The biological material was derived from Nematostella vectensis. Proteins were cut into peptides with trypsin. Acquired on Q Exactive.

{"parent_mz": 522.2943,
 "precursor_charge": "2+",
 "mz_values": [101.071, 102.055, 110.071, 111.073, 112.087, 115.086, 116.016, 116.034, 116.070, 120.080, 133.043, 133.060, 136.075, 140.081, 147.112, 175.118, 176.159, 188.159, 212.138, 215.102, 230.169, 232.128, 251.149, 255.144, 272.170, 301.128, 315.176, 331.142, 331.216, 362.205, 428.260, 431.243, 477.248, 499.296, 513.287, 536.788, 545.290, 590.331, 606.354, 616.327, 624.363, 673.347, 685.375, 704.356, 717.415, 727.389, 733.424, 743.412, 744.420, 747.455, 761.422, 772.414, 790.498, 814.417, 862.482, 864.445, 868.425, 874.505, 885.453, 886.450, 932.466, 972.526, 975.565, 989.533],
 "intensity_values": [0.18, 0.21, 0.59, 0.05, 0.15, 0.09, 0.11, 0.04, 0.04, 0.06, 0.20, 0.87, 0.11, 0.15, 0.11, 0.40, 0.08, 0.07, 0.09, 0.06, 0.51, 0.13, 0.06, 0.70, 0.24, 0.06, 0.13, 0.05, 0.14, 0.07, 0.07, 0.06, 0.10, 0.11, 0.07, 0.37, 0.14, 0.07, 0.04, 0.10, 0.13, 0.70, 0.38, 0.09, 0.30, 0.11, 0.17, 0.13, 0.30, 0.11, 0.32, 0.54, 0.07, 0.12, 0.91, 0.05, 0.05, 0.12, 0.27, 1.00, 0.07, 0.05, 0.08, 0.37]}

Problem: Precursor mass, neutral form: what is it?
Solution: Take the m/z, subtract 1.00728, multiply what remains by 2, and you get 1042.574 Da.

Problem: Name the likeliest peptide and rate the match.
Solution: [TMT6plex]-EWAGVPR [0.99]

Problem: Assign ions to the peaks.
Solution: 102.055 -> immonium E | 112.087 -> immonium R-17 | 175.118 -> y1 | 230.169 -> cleaved tag | 255.144 -> y2-17 | 272.170 -> y2 | 331.216 -> a1 | 428.260 -> y4 | 499.296 -> y5 | 513.287 -> precursor-18^2+ | 545.290 -> b2 | 616.327 -> b3 | 673.347 -> b4 | 685.375 -> y6 | 744.420 -> a5 | 772.414 -> b5

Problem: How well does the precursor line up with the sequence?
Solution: The computed m/z is 522.2954; the error is therefore -2.1 ppm.